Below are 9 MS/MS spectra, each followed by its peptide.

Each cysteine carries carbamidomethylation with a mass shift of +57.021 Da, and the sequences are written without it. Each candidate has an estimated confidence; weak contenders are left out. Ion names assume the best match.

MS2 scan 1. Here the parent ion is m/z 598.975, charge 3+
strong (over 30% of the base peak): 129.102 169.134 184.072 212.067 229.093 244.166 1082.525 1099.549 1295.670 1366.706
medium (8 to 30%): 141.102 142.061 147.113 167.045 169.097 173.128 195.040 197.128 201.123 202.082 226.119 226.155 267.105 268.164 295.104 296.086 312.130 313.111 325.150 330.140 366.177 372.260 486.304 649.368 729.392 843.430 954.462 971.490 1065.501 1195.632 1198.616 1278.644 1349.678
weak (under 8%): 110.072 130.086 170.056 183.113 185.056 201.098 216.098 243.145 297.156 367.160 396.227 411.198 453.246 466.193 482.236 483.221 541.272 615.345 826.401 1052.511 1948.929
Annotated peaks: y1 147.113 | y2 244.166 | y3 372.260 | y4 486.304 | y5 615.345 | y6 729.392 | y7 843.430 | y8 971.490 | y9 1099.549 | y10 1198.616 | y11 1295.670 | y12 1366.706 | b2 229.093 | b3 330.140 | y1-H2O 129.102 | y1-NH3 130.086 | y2-H2O 226.155 | y7-NH3 826.401 | y8-NH3 954.462 | y9-NH3 1082.525 | y9-H2O++ 541.272 | y11-NH3 1278.644 | y12-NH3 1349.678 | b2-NH3 212.067 | b3-H2O 312.130 | b3-NH3 313.111 | b4-H2O 411.198 | b5-H2O 482.236 | b5-NH3 483.221 | a2 201.098 | AP-CO internal 141.102 | AP internal 169.097 | PV-CO internal 169.134 | TV-CO internal 173.128 | TV-H2O internal 183.113 | PV internal 197.128 | TV internal 201.123 | NT internal 216.098 | NK internal 243.145 | VAP internal 268.164 | APVQ internal 396.227 | PVQQ internal 453.246
Sequence: NNTVAPVQQNNENKPK (99%)
Matched intensity: 77%

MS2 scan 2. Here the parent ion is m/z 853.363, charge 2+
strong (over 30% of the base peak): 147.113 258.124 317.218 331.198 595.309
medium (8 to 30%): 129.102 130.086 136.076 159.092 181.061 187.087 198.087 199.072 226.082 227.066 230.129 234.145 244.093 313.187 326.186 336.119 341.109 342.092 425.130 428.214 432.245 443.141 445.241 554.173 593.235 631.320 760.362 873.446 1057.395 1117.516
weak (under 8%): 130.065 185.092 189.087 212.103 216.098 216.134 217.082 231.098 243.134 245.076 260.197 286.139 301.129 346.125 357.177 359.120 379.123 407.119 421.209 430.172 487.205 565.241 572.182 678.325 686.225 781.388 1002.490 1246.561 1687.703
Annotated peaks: y1 147.113 | y2 234.145 | y3 331.198 | y4 445.241 | y5 631.320 | y6 760.362 | y7 873.446 | y8 1002.490 | y9 1117.516 | y10 1246.561 | b2 244.093 | b3 359.120 | y1-H2O 129.102 | y1-NH3 130.086 | y2-H2O 216.134 | y3-H2O 313.187 | y4-NH3 428.214 | b2-H2O 226.082 | b2-NH3 227.066 | b3-H2O 341.109 | b3-NH3 342.092 | b4-NH3 443.141 | b5-NH3 572.182 | b6-H2O 686.225 | b9-H2O 1057.395 | a2 216.098 | PS internal 185.092 | DT-CO internal 189.087 | DT-H2O internal 199.072 | NP internal 212.103 | DT internal 217.082 | TE internal 231.098 | EL internal 243.134 | ED internal 245.076 | WN internal 301.129 | DTE internal 346.125 | EWN internal 430.172 | EDEL internal 487.205 | immonium W 159.092
Sequence: QDDTEDELEWNPSK (99%)
Matched intensity: 61%

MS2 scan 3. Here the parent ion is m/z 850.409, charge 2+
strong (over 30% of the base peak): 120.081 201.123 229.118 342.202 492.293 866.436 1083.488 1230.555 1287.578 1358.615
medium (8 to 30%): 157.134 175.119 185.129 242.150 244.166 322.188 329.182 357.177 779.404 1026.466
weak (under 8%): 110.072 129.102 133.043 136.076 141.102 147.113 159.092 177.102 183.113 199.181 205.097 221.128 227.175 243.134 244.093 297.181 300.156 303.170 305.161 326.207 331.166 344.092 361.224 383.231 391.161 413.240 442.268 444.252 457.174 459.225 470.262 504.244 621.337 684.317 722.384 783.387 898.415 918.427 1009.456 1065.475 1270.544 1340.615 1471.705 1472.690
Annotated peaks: y1 175.119 | y2 322.188 | y4 492.293 | y5 621.337 | y6 722.384 | y7 779.404 | y8 866.436 | y9 1026.466 | y10 1083.488 | y11 1230.555 | y12 1287.578 | y13 1358.615 | y14 1471.705 | b2 229.118 | b3 342.202 | b4 413.240 | b5 470.262 | y2-NH3 305.161 | y10-H2O 1065.475 | y12-NH3 1270.544 | y13-H2O 1340.615 | a2 201.123 | a5 442.268 | IA-CO internal 157.134 | GF-CO internal 177.102 | IA internal 185.129 | II-CO internal 199.181 | GF internal 205.097 | II internal 227.175 | IAG internal 242.150 | EGI internal 300.156 | immonium F 120.081 | immonium C(cam) 133.043
Sequence: DIIAGFGCSGTEGIFR (99%)
Matched intensity: 83%

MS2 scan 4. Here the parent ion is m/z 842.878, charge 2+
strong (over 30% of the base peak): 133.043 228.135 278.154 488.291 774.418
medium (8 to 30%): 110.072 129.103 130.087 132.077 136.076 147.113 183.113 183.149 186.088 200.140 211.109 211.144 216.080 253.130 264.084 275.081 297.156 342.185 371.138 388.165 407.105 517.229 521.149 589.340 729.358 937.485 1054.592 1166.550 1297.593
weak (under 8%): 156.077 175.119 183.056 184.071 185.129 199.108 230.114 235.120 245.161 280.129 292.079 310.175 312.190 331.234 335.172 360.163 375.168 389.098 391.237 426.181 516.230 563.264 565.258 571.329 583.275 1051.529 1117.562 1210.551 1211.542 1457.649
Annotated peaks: y1 147.113 | y2 278.154 | y3 391.237 | y4 488.291 | y5 589.340 | y7 774.418 | y8 937.485 | y9 1051.529 | y10 1166.550 | y11 1297.593 | b2 228.135 | b3 388.165 | y1-H2O 129.103 | y1-NH3 130.087 | y5-H2O 571.329 | b2-NH3 211.109 | b3-NH3 371.138 | a2 200.140 | PL-CO internal 183.149 | GQ internal 186.088 | TP internal 199.108 | PL internal 211.144 | QT internal 230.114 | CM-CO internal 264.084 | NC internal 275.081 | CM internal 292.079 | TPL internal 312.190 | PLM internal 342.185 | CMD internal 407.105 | NCMD internal 521.149 | immonium C(cam) 133.043 | immonium Y 136.076
Sequence: LNCMDNYGQTPLMK (99%)
Matched intensity: 72%

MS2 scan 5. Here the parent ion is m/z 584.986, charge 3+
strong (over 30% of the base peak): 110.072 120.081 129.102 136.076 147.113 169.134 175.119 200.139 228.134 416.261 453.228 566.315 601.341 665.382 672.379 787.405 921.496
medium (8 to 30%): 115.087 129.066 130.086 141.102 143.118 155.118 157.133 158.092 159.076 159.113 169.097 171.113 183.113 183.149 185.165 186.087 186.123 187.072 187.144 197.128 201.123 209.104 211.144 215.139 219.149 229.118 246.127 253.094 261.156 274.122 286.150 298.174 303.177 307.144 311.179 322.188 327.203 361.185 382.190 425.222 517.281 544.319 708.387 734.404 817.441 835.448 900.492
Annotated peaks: y1 175.119 | y2 303.177 | y3 416.261 | y4 544.319 | y5 601.341 | y6 672.379 | y7 787.405 | y8 900.492 | b3 382.190 | b4 453.228 | b5 566.315 | b6 665.382 | y1-NH3 158.092 | y2-NH3 286.150 | b7-H2O 734.404 | b8-H2O 835.448 | AG internal 129.066 | DA-CO internal 159.076 | GQ internal 186.087 | DA internal 187.072 | TL-CO internal 187.144 | TL-H2O internal 197.128 | LD-CO internal 201.123 | HA internal 209.104 | TL internal 215.139 | LD internal 229.118 | LHA internal 322.188 | immonium H 110.072
Sequence: MLHAIVSTLDAGQLQR (99%)
Matched intensity: 52%

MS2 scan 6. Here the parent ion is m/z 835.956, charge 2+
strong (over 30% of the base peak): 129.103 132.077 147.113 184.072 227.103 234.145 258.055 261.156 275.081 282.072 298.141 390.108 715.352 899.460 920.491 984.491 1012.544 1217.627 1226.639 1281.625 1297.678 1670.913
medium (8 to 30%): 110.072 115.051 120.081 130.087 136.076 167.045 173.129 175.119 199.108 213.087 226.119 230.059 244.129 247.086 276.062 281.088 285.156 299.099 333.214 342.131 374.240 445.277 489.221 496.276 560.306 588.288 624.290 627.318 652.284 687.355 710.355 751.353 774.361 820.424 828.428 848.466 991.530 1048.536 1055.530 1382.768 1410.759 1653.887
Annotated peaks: y1 147.113 | y2 261.156 | y3 374.240 | y4 445.277 | y5 560.306 | b7 828.428 | b8 899.460 | b9 1012.544 | b11 1226.639 | b12 1297.678 | b13 1410.759 | y1-H2O 129.103 | y1-NH3 130.087 | y2-NH3 244.129 | a13 1382.768 | parent 1670.913 | NVA internal 285.156
Sequence: ERESLNVAIVDAINK (99%)
Matched intensity: 31%

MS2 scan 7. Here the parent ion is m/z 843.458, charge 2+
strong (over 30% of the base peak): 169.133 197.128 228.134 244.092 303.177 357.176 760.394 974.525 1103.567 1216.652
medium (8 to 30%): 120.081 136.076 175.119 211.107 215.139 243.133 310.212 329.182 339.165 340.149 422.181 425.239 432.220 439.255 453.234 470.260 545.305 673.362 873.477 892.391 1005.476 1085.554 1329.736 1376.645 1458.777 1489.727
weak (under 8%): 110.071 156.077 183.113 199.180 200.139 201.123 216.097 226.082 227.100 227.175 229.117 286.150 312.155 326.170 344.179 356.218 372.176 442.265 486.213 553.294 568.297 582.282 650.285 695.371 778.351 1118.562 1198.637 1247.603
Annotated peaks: y1 175.119 | y2 303.177 | y3 432.220 | y4 545.305 | y5 673.362 | y6 760.394 | y7 873.477 | y8 974.525 | y9 1103.567 | y10 1216.652 | y11 1329.736 | y12 1458.777 | b2 228.134 | b3 357.176 | b4 470.260 | y2-NH3 286.150 | y9-H2O 1085.554 | y10-H2O 1198.637 | b2-NH3 211.107 | b3-H2O 339.165 | b3-NH3 340.149 | b4-NH3 453.234 | a2 200.139 | a3 329.182 | a4 442.265 | IS-H2O internal 183.113 | TI-H2O internal 197.128 | LL-CO internal 199.180 | IS internal 201.123 | TI internal 215.139 | SQ internal 216.097 | NE-H2O internal 226.082 | LL internal 227.175 | EL internal 243.133 | NE internal 244.092 | LET-H2O internal 326.170 | LET internal 344.179 | ELL internal 356.218
Sequence: INELLETISQLEQR (99%)
Matched intensity: 78%

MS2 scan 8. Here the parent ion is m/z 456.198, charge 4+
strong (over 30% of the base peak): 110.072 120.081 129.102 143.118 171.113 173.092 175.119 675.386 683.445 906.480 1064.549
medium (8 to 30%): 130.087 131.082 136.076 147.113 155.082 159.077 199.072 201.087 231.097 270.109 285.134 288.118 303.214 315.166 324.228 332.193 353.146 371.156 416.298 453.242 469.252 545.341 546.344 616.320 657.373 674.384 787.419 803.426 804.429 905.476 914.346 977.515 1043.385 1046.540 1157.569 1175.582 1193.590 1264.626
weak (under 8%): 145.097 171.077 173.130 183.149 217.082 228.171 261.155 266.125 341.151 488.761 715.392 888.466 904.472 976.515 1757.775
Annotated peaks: y1 147.113 | y3 332.193 | y4 469.252 | y5 616.320 | y6 715.392 | y1-H2O 129.102 | y1-NH3 130.087 | y3-NH3 315.166 | b8-CH4SO 914.346 | b9-CH4SO 1043.385 | immonium H 110.072 | immonium F 120.081
Sequence: M(+15.99)EREEGDDEVFHQGK (90%)
Matched intensity: 24%

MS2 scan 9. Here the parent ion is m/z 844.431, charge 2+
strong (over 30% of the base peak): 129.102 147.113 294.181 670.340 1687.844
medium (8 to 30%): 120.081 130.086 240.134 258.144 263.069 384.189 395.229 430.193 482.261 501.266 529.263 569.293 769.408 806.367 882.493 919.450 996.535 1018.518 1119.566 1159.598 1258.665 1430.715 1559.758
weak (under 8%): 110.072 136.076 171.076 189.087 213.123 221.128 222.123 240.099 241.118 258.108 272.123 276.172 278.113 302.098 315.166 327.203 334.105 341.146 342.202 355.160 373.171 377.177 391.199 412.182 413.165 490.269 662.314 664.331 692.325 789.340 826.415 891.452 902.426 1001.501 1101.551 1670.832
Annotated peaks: y1 147.113 | y2 294.181 | y3 395.229 | y4 482.261 | y5 569.293 | y6 670.340 | y7 769.408 | y8 882.493 | y9 996.535 | y10 1159.598 | y11 1258.665 | y13 1430.715 | y14 1559.758 | b2 258.144 | b3 315.166 | b4 430.193 | b5 529.263 | b6 692.325 | b7 806.367 | b8 919.450 | b9 1018.518 | b10 1119.566 | y1-H2O 129.102 | y1-NH3 130.086 | y2-H2O 276.172 | b2-H2O 240.134 | b2-NH3 241.118 | b4-H2O 412.182 | b4-NH3 413.165 | b7-NH3 789.340 | b8-NH3 902.426 | b9-NH3 1001.501 | b10-H2O 1101.551 | a5 501.266 | a6 664.331 | a8 891.452 | parent 1687.844 | TS-H2O internal 171.076 | TS internal 189.087 | GDV internal 272.123 | YN internal 278.113 | EGD internal 302.098 | NLV internal 327.203 | YNL internal 391.199 | VYNL internal 490.269 | immonium F 120.081 | immonium Y 136.076
Sequence: KEGDVYNLVTSSTFK (99%)
Matched intensity: 89%

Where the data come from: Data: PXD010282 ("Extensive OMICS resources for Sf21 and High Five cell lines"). The study covers Spodoptera frugiperda and Trichoplusia ni. The proteins were cleaved with trypsin. Peaks come from MaxQuant's processed lists, in which most multiply charged fragments are given as 1+.